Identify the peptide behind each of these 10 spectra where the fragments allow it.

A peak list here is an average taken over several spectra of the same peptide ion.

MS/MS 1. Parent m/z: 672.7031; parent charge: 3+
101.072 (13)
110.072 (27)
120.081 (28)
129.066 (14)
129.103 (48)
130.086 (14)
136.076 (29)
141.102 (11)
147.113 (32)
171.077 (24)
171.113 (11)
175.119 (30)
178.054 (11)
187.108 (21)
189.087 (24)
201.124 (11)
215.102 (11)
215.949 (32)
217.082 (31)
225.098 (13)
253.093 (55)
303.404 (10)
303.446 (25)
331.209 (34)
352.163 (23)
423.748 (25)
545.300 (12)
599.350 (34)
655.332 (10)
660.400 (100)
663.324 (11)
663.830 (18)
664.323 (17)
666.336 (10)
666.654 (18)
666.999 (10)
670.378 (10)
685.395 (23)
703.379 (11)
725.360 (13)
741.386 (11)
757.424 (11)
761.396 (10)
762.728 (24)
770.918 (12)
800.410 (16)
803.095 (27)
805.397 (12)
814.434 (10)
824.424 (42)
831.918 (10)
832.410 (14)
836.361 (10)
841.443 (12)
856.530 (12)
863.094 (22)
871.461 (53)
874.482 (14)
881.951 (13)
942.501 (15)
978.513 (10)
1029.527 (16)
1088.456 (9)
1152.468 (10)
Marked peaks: 871.461 y10, 129.103 y1-H2O, 599.350 y6, 147.113 y1, 120.081 immonium F, 187.108 y2-NH3, 1029.527 y12, 942.501 y11, 874.482 b8, 130.086 y1-NH3, 101.072 immonium Q, 757.424 y8, 141.102 a2, 761.396 b7, 814.434 y9, 670.378 y7
Candidate: APVKAM(+15.99)FILSAGGSAPQVAGK
Confidence in the match: very high

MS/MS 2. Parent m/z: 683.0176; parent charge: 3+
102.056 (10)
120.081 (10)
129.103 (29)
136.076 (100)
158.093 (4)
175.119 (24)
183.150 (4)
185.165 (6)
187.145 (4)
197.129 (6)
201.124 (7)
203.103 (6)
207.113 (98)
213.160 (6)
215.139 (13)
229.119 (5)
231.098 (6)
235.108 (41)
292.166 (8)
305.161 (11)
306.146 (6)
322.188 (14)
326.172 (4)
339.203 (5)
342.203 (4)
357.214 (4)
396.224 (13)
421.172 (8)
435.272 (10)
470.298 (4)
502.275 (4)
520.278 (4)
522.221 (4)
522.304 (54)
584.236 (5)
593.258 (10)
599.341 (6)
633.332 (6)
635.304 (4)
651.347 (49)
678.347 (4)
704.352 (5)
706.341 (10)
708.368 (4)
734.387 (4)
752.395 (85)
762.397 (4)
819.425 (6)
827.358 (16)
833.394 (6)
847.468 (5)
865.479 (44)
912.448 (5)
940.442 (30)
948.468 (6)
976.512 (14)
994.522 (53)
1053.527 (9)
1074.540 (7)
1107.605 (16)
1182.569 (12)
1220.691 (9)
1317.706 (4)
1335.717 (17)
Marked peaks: 136.076 immonium Y, 207.113 a2, 752.395 y6, 522.304 y4, 994.522 y8, 651.347 y5, 865.479 y7, 235.108 b2, 940.442 b8, 175.119 y1, 1335.717 y11, 827.358 b7, 1107.605 y9, 322.188 y2, 976.512 y8-H2O, 215.139 internal-LT, 1182.569 b10, 305.161 y2-NH3, 435.272 y3, 102.056 immonium E, 120.081 immonium F, 1053.527 b9, 1220.691 y10, 292.166 internal-YK, 421.172 b4, 201.124 internal-SL, 231.098 internal-TE, 197.129 internal-LT-H2O, 633.332 y5-H2O, 306.146 b3, 203.103 internal-TE-CO, 847.468 y7-H2O, 584.236 b5, 229.119 internal-DL, 912.448 a8, 470.298 internal-KDLI, 522.221 internal-DYKD, 734.387 y6-H2O, 158.093 y1-NH3, 1317.706 y11-H2O, 187.145 internal-LT-CO, 520.278 internal-YKDL, 357.214 internal-KDL, 342.203 internal-DLI
Candidate: AYADYKDLIELTESLFR
Confidence in the match: very high

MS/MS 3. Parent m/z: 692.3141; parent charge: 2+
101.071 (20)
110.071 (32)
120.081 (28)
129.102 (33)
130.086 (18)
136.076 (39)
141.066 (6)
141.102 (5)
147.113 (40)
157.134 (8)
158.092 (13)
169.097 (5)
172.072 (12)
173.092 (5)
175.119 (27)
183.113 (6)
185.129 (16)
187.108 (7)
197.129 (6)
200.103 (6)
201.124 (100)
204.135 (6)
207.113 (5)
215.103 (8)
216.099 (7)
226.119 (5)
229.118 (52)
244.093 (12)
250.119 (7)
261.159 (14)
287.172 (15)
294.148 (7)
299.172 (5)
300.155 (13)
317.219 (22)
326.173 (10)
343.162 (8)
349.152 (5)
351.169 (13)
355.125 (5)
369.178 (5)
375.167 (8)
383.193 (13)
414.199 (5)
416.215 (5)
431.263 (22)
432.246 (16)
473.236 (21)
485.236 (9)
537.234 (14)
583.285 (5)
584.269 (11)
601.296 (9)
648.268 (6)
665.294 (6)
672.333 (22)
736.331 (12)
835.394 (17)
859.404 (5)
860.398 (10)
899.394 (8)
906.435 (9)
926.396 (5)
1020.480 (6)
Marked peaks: 201.124 a2, 229.118 b2, 147.113 y1, 136.076 immonium Y, 129.102 y1-H2O, 672.333 y7-CH4SO, 473.236 y5-CH4SO, 101.071 immonium Q, 130.086 y1-NH3, 835.394 y8-CH4SO, 287.172 y3-CH4SO, 537.234 y5, 300.155 b3, 351.169 y3, 244.093 internal-GEG, 736.331 y7, 601.296 y6-CH4SO, 906.435 y9-CH4SO, 485.236 b5, 899.394 y8, 294.148 y2, 648.268 y6-NH3, 665.294 y6, 1020.480 y10-CH4SO, 299.172 internal-LAN, 349.152 internal-NAY, 416.215 y4-CH4SO, 414.199 b4
Candidate: DLANAYAQGEGM(+15.99)K
Confidence in the match: very high

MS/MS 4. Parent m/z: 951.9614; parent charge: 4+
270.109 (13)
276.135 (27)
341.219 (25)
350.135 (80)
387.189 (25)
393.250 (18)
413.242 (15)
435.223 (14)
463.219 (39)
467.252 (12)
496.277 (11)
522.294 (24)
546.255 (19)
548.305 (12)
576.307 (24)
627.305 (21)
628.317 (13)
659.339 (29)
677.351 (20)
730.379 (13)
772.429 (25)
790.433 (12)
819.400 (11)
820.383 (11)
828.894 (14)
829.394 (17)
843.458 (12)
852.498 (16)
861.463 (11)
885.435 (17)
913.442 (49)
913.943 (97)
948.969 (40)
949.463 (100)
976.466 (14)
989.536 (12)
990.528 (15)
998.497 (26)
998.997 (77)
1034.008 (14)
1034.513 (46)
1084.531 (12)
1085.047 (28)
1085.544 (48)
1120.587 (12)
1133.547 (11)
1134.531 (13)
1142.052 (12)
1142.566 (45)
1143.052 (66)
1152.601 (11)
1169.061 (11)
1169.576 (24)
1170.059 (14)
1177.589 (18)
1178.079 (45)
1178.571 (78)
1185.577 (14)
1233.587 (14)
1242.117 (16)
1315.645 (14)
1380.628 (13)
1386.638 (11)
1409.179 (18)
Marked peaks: 949.463 y17^2+, 913.943 y16^2+, 350.135 b3, 1178.571 y22^2+ isotope, 998.997 y18^2+, 1143.052 y21^2+ isotope, 1085.544 y20^2+ isotope, 1034.513 y19^2+, 1142.566 y21^2+, 1178.079 y22^2+, 463.219 b4, 659.339 b6-H2O, 1085.047 y20^2+, 276.135 internal-FQ, 341.219 internal-VAGL, 387.189 internal-DTAV, 772.429 b7-H2O, 1169.576 y22-NH3^2+, 522.294 y4, 576.307 b5, 677.351 b6, 393.250 y3, 885.435 y15^2+, 829.394 y14^2+ isotope, 1242.117 y23^2+, 1233.587 y23-NH3^2+, 435.223 a4, 1315.645 y24^2+, 828.894 y14^2+, 1170.059 y22-NH3^2+ isotope, 1134.531 y9-H2O, 790.433 b7, 843.458 b8-H2O, 989.536 b9, 1133.547 y21-H2O^2+, 1152.601 y32^3+, 861.463 b8, 1169.061 y22-H2O^2+, 1386.638 y11, 820.383 y14-NH3^2+
Candidate: AYDLLTLAQGEFQADTAVAGLQAAYARDEN(+0.98)DEFVK
Confidence in the match: very high

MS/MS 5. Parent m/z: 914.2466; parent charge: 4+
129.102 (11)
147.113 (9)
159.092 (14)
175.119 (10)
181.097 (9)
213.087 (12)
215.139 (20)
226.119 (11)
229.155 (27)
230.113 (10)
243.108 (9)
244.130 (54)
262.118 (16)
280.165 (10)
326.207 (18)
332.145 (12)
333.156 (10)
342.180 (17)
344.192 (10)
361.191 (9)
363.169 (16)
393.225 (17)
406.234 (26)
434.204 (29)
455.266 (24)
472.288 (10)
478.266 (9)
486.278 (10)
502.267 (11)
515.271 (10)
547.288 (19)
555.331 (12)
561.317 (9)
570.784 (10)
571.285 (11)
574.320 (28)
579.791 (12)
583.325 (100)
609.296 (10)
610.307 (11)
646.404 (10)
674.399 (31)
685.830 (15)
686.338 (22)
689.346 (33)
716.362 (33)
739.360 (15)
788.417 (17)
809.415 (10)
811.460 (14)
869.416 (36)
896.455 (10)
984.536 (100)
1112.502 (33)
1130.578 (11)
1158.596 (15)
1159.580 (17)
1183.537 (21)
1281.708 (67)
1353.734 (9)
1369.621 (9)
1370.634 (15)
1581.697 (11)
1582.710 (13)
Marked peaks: 984.536 y9, 1281.708 y12, 689.346 y6, 434.204 internal-TFNA, 574.320 y5, 229.155 y2-NH3, 788.417 y7, 363.169 internal-TFN, 129.102 y1-H2O, 333.156 internal-FNA, 486.278 internal-LM(+15.99)KP, 147.113 y1
Candidate: C(+57.02)ALM(+15.99)KPAADKLAVELAKITFNAPTVPVVN(+0.98)NVDVK
Confidence in the match: low

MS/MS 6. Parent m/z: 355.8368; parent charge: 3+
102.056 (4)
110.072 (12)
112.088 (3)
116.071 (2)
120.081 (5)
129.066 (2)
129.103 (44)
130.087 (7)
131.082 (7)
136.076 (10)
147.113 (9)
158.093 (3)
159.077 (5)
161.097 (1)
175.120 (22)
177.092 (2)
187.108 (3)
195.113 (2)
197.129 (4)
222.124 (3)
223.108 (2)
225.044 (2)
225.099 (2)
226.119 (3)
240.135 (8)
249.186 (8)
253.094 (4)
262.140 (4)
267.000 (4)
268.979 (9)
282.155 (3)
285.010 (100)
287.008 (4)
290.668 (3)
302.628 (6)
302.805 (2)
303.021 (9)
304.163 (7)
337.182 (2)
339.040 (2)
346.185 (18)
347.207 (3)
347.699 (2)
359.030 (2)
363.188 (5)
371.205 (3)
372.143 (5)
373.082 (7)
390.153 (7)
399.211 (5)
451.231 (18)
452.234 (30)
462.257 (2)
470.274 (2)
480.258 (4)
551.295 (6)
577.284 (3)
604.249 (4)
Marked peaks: 129.103 y1-H2O, 110.072 immonium H, 147.113 y1, 130.087 y1-NH3, 390.153 b3, 302.628 b5^2+, 363.188 y3, 372.143 b3-H2O, 262.140 y2, 253.094 b2, 604.249 b5, 577.284 y5, 226.119 y6^3+, 225.099 a2, 462.257 y4
Candidate: DHHVDVTDK
Confidence in the match: very high

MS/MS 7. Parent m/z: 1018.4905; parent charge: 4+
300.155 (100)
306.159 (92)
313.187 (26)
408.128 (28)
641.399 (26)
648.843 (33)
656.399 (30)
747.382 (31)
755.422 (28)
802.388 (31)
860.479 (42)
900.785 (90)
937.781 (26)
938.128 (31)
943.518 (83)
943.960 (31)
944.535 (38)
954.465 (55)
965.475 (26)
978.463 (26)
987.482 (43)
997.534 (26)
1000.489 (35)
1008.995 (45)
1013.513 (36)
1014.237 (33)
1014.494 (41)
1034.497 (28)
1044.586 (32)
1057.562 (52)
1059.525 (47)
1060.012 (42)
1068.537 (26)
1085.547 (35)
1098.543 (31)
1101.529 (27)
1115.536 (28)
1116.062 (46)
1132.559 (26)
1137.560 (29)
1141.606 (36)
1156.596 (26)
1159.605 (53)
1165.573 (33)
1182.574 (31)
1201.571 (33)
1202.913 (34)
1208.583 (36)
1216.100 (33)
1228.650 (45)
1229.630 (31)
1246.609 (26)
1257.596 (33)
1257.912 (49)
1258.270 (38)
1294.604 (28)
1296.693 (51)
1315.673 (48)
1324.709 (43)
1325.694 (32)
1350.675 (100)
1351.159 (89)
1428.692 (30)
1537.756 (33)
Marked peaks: 300.155 b3, 306.159 y2, 1159.605 y10, 1296.693 y11, 1257.912 y33^3+, 1059.525 b19^2+, 1060.012 b19^2+ isotope, 860.479 y7, 1014.494 precursor-NH3^4+ isotope, 1141.606 y10-H2O, 1014.237 precursor-NH3^4+, 648.843 y11^2+, 1044.586 y9, 747.382 y6, 1115.536 b20-NH3^2+, 1034.497 y18^2+, 1246.609 y22^2+
Candidate: DALFQSDAFVN(+0.98)KLEEGHTNEVNSEVHDALLQVVDMR
Confidence in the match: very low
Lower-ranked matches: DALFQSDAFVNKLEEGHTN(+0.98)EVNSEVHDALLQVVDMR - very low; DALFQSDAFVNKLEEGHTNEVN(+0.98)SEVHDALLQVVDMR - very low

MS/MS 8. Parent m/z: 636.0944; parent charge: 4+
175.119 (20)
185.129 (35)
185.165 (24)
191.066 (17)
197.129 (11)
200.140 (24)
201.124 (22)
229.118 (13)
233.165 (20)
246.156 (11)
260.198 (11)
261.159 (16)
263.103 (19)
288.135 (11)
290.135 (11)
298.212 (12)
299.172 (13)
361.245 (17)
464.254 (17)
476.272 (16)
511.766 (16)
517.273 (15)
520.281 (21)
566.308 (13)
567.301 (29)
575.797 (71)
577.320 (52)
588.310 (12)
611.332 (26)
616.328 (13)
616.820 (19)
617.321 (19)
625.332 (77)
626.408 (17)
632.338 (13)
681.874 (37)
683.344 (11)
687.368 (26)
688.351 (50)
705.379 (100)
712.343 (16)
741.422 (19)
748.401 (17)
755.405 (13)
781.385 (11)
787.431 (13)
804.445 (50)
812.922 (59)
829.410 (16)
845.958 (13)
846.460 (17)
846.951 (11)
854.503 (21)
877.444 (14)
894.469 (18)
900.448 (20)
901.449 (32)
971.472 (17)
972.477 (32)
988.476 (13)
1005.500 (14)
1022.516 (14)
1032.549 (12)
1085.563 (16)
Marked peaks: 705.379 y6, 625.332 b11^2+, 575.797 b10^2+, 812.922 b14^2+, 577.320 y5, 688.351 y6-NH3, 804.445 y7, 681.874 b12^2+, 687.368 y6-H2O, 201.124 internal-DL-CO, 233.165 internal-LF-CO, 617.321 b11-NH3^2+ isotope, 263.103 internal-FD, 616.820 b11-NH3^2+, 894.469 b8, 361.245 y3, 511.766 b9^2+, 476.272 y4, 261.159 internal-LF, 1005.500 b9-NH3, 877.444 b8-NH3, 755.405 b13^2+, 616.328 b11-H2O^2+, 229.118 internal-DL, 1032.549 y9, 260.198 y2, 781.385 b7
Candidate: ATDKDHLLQQVLFDLVQTDTIK
Confidence in the match: very high

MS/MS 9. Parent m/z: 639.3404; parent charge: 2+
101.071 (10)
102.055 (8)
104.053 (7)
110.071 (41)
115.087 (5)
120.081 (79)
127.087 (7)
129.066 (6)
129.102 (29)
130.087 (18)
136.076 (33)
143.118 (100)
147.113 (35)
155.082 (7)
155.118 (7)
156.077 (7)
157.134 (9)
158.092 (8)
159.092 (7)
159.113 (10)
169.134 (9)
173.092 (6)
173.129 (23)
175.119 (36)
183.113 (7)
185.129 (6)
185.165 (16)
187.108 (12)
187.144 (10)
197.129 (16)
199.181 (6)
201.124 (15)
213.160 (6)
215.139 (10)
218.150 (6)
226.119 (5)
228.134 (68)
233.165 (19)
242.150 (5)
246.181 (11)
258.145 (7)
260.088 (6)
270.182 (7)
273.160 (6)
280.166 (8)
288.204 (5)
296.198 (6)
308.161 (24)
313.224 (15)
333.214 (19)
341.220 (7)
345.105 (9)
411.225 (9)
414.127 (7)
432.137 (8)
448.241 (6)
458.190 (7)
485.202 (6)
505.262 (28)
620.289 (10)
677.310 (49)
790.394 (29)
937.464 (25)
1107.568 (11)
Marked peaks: 143.118 a2, 120.081 immonium F, 228.134 b3, 677.310 y7, 147.113 y1, 790.394 y8, 129.102 y1-H2O, 505.262 y5, 937.464 y9, 333.214 y3, 130.087 y1-NH3, 313.224 a4, 187.108 internal-SV, 1107.568 y11, 246.181 y2, 159.113 internal-SV-CO, 620.289 y6, 345.105 internal-GDGD, 270.182 internal-VGL, 341.220 b4, 448.241 y4, 260.088 internal-GDS
Candidate: AVGLFLGDGDSVK
Confidence in the match: very high

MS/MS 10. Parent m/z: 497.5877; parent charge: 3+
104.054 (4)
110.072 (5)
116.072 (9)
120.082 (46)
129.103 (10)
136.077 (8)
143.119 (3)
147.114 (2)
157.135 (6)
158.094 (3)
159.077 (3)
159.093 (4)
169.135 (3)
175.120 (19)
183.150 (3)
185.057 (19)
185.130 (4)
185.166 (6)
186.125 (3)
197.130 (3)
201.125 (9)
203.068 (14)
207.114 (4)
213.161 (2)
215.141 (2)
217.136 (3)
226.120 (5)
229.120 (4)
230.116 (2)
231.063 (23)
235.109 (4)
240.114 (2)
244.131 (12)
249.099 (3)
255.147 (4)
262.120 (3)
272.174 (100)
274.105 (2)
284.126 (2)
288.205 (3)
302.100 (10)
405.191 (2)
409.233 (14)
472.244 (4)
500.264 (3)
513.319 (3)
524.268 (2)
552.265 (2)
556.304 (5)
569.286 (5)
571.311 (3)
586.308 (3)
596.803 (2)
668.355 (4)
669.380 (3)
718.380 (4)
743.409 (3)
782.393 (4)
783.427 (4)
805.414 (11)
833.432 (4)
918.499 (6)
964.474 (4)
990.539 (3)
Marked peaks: 272.174 y2, 120.082 immonium F, 231.063 b2, 175.120 y1, 203.068 a2, 244.131 internal-DK, 302.100 b3, 201.125 internal-LS, 157.135 internal-AL-CO, 185.130 internal-AL, 472.244 internal-DKID, 235.109 internal-SF, 255.147 y2-NH3, 229.120 internal-ID, 207.114 internal-SF-CO, 743.409 y6, 158.094 y1-NH3, 274.105 a3
Candidate: DDALSFVDKIDPR
Confidence in the match: very high

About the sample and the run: Sampled organism(s): Escherichia coli. The method of fragmentation was HCD.